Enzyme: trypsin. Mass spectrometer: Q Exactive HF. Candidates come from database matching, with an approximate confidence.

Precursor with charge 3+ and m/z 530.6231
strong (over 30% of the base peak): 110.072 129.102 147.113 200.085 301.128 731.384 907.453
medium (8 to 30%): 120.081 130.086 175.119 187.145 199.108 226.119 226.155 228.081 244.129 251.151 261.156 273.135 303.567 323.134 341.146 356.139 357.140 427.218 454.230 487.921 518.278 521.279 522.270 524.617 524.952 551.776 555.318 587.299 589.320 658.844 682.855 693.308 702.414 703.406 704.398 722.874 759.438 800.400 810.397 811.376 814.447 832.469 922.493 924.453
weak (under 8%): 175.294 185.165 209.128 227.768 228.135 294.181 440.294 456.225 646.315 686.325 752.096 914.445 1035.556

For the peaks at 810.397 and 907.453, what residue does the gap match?
The spacing comes out at 97.056. That corresponds to proline (P), residue mass 97.053.

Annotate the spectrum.
y1 +K 147.11, y7 810.40, y8 +P 907.45, y8++ 454.23, y9 +K 1035.56, y9++ 518.28, y12++ +TLD 682.86, y13++ +P 731.38, y13+++ 487.92, b2 +KP 226.16, b5 +TLD 555.32, y1-H2O 129.10, y1-NH3 130.09, y13-NH3++ 722.87, b2-NH3 209.13, parent-H2O+++ 524.62, parent-NH3+++ 524.95, internal PTLD 427.22, imm F 120.08

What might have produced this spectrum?
KPTLDKPSSENFVK
Confidence in the match: 0.99